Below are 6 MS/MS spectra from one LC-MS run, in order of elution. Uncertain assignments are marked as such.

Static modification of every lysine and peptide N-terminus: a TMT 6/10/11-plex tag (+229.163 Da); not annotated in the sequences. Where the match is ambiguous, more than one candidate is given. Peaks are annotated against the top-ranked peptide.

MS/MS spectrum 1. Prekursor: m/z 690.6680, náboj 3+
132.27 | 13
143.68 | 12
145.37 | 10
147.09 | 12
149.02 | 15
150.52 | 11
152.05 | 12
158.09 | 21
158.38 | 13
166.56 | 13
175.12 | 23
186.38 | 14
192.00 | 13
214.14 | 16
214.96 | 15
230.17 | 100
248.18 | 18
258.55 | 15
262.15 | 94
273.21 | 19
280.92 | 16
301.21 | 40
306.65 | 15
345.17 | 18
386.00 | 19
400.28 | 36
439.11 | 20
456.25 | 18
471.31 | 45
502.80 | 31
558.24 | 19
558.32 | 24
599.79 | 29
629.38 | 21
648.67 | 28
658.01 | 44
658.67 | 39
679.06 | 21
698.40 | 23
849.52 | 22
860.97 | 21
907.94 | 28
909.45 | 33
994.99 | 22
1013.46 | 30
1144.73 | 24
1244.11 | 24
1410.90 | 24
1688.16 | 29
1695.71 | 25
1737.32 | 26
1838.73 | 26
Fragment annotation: 175.12 = y1 | 262.15 = y2 | 301.21 = b1 | 400.28 = b2 | 471.31 = b3 | 629.38 = b5 | 158.09 = y1-NH3 | 1013.46 = y11-H3PO4 | 698.40 = b6-H2O | 273.21 = a1 | 658.01 = p-H3PO4+++ | 230.17 = tag ion
Top hit: AVAASSSRPSSAGGPS(ph)ESR
Conf.: 35%
Other candidates: AVAASSSRPSS(ph)AGGPSESR (30%); AVAASSSRPS(ph)SAGGPSESR (15%); another sequence or form (20%)

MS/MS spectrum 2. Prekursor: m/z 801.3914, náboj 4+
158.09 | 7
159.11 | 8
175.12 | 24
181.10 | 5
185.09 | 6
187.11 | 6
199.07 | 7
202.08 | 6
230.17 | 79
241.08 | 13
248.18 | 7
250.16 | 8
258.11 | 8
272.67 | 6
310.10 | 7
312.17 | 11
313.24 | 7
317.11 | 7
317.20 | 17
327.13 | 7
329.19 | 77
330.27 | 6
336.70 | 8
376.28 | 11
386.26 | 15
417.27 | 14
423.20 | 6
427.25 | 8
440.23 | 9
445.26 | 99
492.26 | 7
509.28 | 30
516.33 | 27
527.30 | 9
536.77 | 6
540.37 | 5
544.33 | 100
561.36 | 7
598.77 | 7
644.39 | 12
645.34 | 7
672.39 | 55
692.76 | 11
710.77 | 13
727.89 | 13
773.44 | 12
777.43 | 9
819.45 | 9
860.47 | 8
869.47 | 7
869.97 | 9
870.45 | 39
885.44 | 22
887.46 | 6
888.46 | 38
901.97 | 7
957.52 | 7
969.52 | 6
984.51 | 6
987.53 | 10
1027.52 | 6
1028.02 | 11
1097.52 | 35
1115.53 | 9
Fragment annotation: 175.12 = y1 | 329.19 = y3 | 527.30 = y5 | 317.20 = b1 | 445.26 = b2 | 544.33 = b3 | 672.39 = b4 | 888.46 = b6 | 987.53 = b7 | 158.09 = y1-NH3 | 312.17 = y3-NH3 | 509.28 = y5-H2O | 885.44 = y9-H3PO4 | 1097.52 = y11-H3PO4 | 727.89 = y12-H3PO4++ | 777.43 = y13-H3PO4++ | 427.25 = b2-H2O | 870.45 = b6-H2O | 969.52 = b7-H2O | 417.27 = a2 | 516.33 = a3 | 644.39 = a4 | 860.47 = a6 | 159.11 = internal SV-CO | 187.11 = internal SV | 202.08 = internal SN | 258.11 = internal QE | 317.11 = internal SND | 230.17 = tag ion
Top hit: SQVQESVSNDTM(ox)VKPDSSTT(ph)PTPGR
Conf.: 35%
Other candidates: SQVQESVSNDTM(ox)VKPDSSTTPT(ph)PGR (20%); SQVQESVSNDTM(ox)VKPDS(ph)STTPTPGR (20%); SQVQESVSNDTM(ox)VKPDSS(ph)TTPTPGR (15%)

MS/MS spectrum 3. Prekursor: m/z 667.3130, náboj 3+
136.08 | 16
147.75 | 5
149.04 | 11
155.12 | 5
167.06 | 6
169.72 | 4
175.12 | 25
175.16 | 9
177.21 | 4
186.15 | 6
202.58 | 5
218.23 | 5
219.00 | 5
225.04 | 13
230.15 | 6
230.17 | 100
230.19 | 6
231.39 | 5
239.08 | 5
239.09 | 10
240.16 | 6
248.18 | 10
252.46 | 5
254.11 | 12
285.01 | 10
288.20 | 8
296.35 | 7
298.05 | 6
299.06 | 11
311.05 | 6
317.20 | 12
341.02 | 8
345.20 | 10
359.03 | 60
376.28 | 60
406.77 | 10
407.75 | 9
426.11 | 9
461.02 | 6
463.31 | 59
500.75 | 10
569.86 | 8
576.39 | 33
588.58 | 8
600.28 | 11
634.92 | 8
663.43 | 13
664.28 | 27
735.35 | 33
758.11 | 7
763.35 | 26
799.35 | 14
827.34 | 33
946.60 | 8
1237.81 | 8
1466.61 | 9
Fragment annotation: 376.28 = y1 | 463.31 = y2 | 576.39 = y3 | 663.43 = y4 | 345.20 = b1 | 664.28 = b4 | 827.34 = b5 | 600.28 = b4-CH4SO | 763.35 = b5-CH4SO | 317.20 = a1 | 799.35 = a5 | 136.08 = immonium Y | 230.17 = tag ion
Top hit: DM(ox)DGYVM(ox)S(ph)PSLSK
Conf.: 98%
Other candidates: none close

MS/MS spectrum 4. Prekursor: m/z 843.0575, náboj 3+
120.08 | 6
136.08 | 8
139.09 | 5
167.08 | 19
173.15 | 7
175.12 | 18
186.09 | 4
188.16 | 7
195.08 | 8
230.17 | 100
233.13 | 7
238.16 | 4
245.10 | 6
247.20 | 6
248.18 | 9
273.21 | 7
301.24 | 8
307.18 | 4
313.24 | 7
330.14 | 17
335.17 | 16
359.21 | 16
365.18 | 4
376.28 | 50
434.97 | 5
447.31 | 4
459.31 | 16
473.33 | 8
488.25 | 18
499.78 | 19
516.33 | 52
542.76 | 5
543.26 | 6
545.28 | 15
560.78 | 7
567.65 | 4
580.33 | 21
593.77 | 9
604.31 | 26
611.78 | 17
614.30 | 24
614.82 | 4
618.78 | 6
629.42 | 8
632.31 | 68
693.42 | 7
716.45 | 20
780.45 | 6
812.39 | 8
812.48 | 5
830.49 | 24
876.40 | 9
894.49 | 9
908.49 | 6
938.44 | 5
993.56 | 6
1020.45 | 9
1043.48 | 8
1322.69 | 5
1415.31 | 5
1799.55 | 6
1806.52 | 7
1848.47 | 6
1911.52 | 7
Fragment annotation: 376.28 = y1 | 580.33 = y3 | 693.42 = y4 | 780.45 = y5 | 894.49 = y6 | 359.21 = b1 | 488.25 = b2 | 545.28 = b3 | 632.31 = b4 | 876.40 = b6 | 1020.45 = b8 | 459.31 = y2-CH4SO | 516.33 = y3-CH4SO | 629.42 = y4-CH4SO | 716.45 = y5-CH4SO | 830.49 = y6-CH4SO | 993.56 = y7-CH4SO | 1322.69 = y10-H3PO4 | 614.30 = b4-H2O | 812.39 = b6-CH4SO | 1043.48 = b9-CH4SO | 604.31 = a4 | 136.08 = immonium Y | 230.17 = tag ion
Top hit: EEGSPM(ox)SGSVS(ph)PYNSLGM(ox)K
Conf.: 80%
Other candidates: EEGSPM(ox)SGS(ph)VSPYNSLGM(ox)K (10%); EEGSPM(ox)SGSVSPY(ph)NSLGM(ox)K (5%)

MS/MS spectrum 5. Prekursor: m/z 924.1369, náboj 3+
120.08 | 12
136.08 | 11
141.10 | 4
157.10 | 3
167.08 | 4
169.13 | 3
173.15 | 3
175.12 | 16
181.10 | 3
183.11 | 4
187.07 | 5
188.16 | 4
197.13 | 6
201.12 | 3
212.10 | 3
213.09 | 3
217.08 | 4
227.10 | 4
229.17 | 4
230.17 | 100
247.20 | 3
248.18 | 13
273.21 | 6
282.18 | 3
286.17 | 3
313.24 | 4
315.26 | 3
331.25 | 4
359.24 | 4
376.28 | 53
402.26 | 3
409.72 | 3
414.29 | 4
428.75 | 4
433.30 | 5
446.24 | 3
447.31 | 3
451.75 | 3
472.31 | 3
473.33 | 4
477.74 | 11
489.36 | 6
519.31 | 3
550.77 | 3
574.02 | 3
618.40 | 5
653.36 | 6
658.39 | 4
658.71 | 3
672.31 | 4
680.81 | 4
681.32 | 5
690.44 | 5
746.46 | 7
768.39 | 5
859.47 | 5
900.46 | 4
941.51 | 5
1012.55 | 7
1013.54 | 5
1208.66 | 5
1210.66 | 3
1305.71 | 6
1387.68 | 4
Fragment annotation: 376.28 = y1 | 489.36 = y2 | 690.44 = y4 | 402.26 = y5++ | 768.39 = b4-H3PO4 | 315.26 = a1 | 120.08 = immonium F | 136.08 = immonium Y | 230.17 = tag ion
Top hit: LS(ph)IY(ph)NTSFSGPIPNSISNLK
Conf.: 25%
Other candidates: LSIY(ph)NT(ph)SFSGPIPNSISNLK (20%); LSIY(ph)NTS(ph)FSGPIPNSISNLK (15%); LSIY(ph)NTSFS(ph)GPIPNSISNLK (10%); another sequence or form (30%)

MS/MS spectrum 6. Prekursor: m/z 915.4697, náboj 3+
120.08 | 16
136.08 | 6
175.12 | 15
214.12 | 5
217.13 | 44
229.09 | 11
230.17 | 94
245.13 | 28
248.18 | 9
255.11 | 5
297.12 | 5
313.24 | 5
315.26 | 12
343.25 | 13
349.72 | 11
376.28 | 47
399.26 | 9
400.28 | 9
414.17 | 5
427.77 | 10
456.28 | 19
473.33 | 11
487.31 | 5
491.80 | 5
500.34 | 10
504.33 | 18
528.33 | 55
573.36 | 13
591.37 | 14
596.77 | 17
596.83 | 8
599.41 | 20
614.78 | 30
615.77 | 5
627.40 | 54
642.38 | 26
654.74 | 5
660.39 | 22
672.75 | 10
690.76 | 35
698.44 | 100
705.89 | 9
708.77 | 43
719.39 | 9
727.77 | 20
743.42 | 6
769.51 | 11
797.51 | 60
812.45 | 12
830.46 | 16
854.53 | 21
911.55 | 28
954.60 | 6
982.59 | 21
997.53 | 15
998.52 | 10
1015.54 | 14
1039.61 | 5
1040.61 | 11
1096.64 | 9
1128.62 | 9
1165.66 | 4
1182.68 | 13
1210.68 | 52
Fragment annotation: 376.28 = y1 | 504.33 = y2 | 591.37 = y3 | 343.25 = b1 | 400.28 = b2 | 528.33 = b3 | 627.40 = b4 | 698.44 = b5 | 797.51 = b6 | 854.53 = b7 | 911.55 = b8 | 982.59 = b9 | 1039.61 = b10 | 1096.64 = b11 | 1210.68 = b12 | 487.31 = y2-NH3 | 573.36 = y3-H2O | 660.39 = y4-H3PO4 | 315.26 = a1 | 500.34 = a3 | 599.41 = a4 | 769.51 = a6 | 954.60 = a9 | 1182.68 = a12 | 214.12 = internal VGG | 217.13 = internal PF-CO | 229.09 = internal GGN | 245.13 = internal PF | 120.08 = immonium F | 230.17 = tag ion
Top hit: IGQVAVGGAGGNPFLGQSM(ox)S(ph)SQK
Conf.: 75%
Other candidates: IGQVAVGGAGGNPFLGQSM(ox)SS(ph)QK (15%); IGQVAVGGAGGNPFLGQS(ph)M(ox)SSQK (5%)

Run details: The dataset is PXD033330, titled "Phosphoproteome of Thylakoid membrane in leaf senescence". Organism of origin: Arabidopsis thaliana. The study asks how the thylakoid kinase STN7 affects leaf senescence in Arabidopsis. Thylakoid membrane proteomes and phosphoproteomes from wild type and stn7 mutant leaves across senescence were compared using 6-plex TMT labelling, with all conditions mixed in each run. The sample: material: leaf thylakoid membrane; extract: phosphopeptides (Fe3+-NTA IMAC enrichment); fraction: 03. The enzyme used for digestion was trypsin. Note that the instrument was Q Exactive.